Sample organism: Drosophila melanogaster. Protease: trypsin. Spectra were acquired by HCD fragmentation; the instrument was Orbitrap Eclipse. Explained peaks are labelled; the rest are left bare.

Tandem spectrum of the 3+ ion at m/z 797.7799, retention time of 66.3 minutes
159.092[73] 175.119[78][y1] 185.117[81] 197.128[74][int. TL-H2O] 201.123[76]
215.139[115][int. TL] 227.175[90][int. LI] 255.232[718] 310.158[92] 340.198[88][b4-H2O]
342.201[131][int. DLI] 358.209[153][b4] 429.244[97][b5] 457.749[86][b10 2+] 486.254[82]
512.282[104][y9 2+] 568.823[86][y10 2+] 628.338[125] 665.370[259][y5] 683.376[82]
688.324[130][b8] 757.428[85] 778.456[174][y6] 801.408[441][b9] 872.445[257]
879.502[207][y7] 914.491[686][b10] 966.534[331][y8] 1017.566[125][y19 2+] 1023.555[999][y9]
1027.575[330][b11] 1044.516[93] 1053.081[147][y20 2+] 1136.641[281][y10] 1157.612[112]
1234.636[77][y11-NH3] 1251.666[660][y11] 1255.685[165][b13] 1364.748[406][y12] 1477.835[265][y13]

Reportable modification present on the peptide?
Negative.

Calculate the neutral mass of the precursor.
Applying (m/z − 1.00728) × 3 yields 2390.318 Da.

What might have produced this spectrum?
SAKAASGDLIIIDLGSTLTNFKR (very strong)

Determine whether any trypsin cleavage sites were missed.
2, on the C-terminal side of K3 and K22.

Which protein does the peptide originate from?
Vitellogenin-3 (Yp3, P06607), residues 187 to 209; the same sequence is also encoded elsewhere (other genes: 1).